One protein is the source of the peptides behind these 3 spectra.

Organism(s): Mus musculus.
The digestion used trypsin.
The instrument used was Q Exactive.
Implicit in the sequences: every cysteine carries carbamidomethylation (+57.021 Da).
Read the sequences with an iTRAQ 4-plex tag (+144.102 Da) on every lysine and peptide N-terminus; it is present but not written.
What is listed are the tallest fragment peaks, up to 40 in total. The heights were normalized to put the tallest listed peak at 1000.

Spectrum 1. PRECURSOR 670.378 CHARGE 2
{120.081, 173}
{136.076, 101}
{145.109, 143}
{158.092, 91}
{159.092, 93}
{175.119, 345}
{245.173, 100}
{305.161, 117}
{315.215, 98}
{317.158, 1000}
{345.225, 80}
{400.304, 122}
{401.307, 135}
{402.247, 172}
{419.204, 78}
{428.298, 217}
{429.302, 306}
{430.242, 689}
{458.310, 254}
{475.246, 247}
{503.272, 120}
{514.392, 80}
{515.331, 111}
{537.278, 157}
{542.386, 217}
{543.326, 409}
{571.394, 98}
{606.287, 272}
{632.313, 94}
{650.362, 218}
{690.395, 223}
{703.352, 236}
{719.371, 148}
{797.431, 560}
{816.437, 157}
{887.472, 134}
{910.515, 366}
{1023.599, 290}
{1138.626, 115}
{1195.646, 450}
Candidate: GDLLFLTNFR
Assignment confidence: near certain, 99%
Peak labels: {"b(2)+": 317.158, "b(3)+": 430.242, "y(6)+": 797.431, "b(4)+": 543.326, "y(7)+": 910.515, "y(1)+": 175.119, "y(8)+": 1023.599, "b(5)+": 690.395, "y(5)+": 650.362, "imm. F": 120.081, "a(3)+": 402.247, "y(4)+": 537.278, "intact tag": 145.109, "y(2)-NH3+": 305.161, "y(9)+": 1138.626, "a(4)+": 515.331, "y(1)-NH3+": 158.092, "y(3)-NH3+": 419.204}

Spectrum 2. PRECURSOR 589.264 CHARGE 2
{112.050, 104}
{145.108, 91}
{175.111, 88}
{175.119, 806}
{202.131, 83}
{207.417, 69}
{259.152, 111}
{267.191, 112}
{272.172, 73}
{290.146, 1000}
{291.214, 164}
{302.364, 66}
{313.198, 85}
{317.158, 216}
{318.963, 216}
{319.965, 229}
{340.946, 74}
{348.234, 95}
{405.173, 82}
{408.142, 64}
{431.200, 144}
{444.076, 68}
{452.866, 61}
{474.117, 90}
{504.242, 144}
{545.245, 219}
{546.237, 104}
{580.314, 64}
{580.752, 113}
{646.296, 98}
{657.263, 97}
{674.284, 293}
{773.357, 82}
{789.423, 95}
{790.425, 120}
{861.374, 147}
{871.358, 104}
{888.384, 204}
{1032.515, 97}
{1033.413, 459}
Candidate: GDNNEVDDR
Assignment confidence: near certain, 99%
Peak labels: {"y(2)+": 290.146, "y(1)+": 175.119, "b(5)+": 674.284, "b(4)+": 545.245, "b(2)+": 317.158, "b(7)+": 888.384, "y(7)+": 861.374, "y(4)+": 504.242, "b(3)+": 431.200, "precursor-NH3++": 580.752, "b(7)-NH3+": 871.358, "a(5)+": 646.296, "b(5)-NH3+": 657.263, "intact tag": 145.108, "b(1)+": 202.131, "y(3)+": 405.173, "b(6)+": 773.357}

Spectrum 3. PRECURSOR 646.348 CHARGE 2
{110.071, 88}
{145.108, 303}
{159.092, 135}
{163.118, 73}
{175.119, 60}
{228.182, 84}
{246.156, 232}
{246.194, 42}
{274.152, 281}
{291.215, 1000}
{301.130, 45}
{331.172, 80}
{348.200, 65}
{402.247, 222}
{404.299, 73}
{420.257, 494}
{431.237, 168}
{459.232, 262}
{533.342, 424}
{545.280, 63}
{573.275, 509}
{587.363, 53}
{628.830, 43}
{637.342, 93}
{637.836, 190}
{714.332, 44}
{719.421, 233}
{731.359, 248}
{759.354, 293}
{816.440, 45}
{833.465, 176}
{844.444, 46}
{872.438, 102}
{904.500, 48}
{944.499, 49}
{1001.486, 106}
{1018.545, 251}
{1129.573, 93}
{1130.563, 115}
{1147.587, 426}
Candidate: EGQNWLEK
Assignment confidence: near certain, 99%
Peak labels: {"y(1)+": 291.215, "b(4)+": 573.275, "y(2)+": 420.257, "y(3)+": 533.342, "intact tag": 145.108, "b(5)+": 759.354, "b(1)+": 274.152, "b(3)+": 459.232, "y(7)+": 1018.545, "a(5)+": 731.359, "y(4)+": 719.421, "a(1)+": 246.156, "y(2)-H2O+": 402.247, "precursor-NH3++": 637.836, "y(5)+": 833.465, "a(3)+": 431.237, "imm. W": 159.092, "b(7)+": 1001.486, "b(6)+": 872.438, "precursor-H2O++": 637.342, "b(2)+": 331.172, "a(4)+": 545.280, "y(6)-NH3+": 944.499, "a(6)+": 844.444, "y(5)-NH3+": 816.440, "int. NW": 301.130}

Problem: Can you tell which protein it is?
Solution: Signal peptidase complex catalytic subunit SEC11C (Sec11c, Q9D8V7).

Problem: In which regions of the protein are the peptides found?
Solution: GDLLFLTNFR (76-85), GDNNEVDDR (127-135), EGQNWLEK (140-147).

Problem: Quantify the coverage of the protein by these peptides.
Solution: They account for 27 of the protein's 192 residues (14%).